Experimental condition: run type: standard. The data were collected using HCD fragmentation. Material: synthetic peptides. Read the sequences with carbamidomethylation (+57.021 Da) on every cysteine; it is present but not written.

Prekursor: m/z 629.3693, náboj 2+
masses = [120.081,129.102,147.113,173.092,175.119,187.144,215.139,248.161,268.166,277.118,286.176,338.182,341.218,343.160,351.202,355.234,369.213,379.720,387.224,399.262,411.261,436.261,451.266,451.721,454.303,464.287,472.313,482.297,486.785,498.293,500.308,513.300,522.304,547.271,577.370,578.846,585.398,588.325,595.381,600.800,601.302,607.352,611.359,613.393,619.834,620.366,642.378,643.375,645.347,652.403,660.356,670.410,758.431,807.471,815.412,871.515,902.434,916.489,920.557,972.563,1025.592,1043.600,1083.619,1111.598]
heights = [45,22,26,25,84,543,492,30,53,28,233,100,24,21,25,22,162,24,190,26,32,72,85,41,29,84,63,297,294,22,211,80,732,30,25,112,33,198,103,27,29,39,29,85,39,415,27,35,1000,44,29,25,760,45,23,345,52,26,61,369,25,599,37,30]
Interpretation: TLATLIGHLYR
Confidence: 99%
Elemental formula: C58H96N16O15
Theoretical neutral mass: 1256.7241 Da
Precursor mass error: -0.0 ppm
Cleavages seen: 10 of 10
Precursor neutral mass: 1256.724 Da
Order not fixed by the main ion series: none
Explained peaks: 175.119 y_1; 338.182 y_2; 451.266 y_3; 588.325 y_4; 645.347 y_5; 758.431 y_6; 379.720 y_6^2; 871.515 y_7; 436.261 y_7^2; 972.563 y_8; 486.785 y_8^2; 1043.600 y_9; 522.304 y_9^2; 578.846 y_10^2; 215.139 b_2; 286.176 b_3; 387.224 b_4; 500.308 b_5; 613.393 b_6; 670.410 b_7; 807.471 b_8; 920.557 b_9; 1083.619 b_10; 1025.592 y_9-18; 513.300 y_9-18^2; 268.166 b_3-18; 369.213 b_4-18; 482.297 b_5-18; 595.381 b_6-18; 652.403 b_7-18; 187.144 a_2; 472.313 a_5; 585.398 a_6; 620.366 p-18^2; 173.092 int AT; 399.262 int LATL